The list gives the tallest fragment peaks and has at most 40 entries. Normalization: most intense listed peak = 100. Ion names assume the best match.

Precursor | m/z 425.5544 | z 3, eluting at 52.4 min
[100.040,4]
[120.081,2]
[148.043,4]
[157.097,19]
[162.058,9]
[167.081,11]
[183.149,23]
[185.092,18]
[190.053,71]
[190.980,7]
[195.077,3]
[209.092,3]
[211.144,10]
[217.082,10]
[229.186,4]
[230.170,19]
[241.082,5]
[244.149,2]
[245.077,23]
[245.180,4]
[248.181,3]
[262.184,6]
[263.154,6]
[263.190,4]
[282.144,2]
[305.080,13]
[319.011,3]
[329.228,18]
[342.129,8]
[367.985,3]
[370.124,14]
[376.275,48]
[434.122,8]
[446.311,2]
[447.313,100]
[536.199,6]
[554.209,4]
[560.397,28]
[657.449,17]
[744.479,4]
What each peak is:
y2: 447.313
b1: 190.053
y1: 376.275
y3: 560.397
int. DE: 245.077
int. PL-CO: 183.149
int. PS-CO: 157.097
tag ion: 230.170
y4++: 329.228
int. PS: 185.092
y4: 657.449
b3-CH4SO: 370.124
b2: 305.080
int. PS-H2O: 167.081
int. PL: 211.144
int. DE-CO: 217.082
a1: 162.058
b3: 434.122
int. DEP: 342.129
b2-CH4SO: 241.082
y5: 744.479
b5-CH4SO: 554.209
int. PSP: 282.144
ID: [+42.0106]-M[+15.9949]DEPSPLAK[+229.1629] (confident)
Mods: acetylation on the N-terminus, oxidation on M1 and a TMT 6/10/11-plex tag on K9
Calculated mass: 1273.6427 Da
Matched intensity: 88%
From protein: Acetyl-CoA carboxylase 1 (Acaca, Q5SWU9)
Neutral mass: 1273.641 Da
Order taken from the database: none

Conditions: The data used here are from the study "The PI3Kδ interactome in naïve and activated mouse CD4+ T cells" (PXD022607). Species sampled: Mus musculus. Sample details: material: CD4+ T cell blasts; extract: streptavidin affinity purification; mixed: p110δ-AviTag vs control pull-down, unstimulated vs TCR-stimulated. The proteins were cleaved with trypsin. Instrument = Q Exactive Plus; fragmentation = HCD.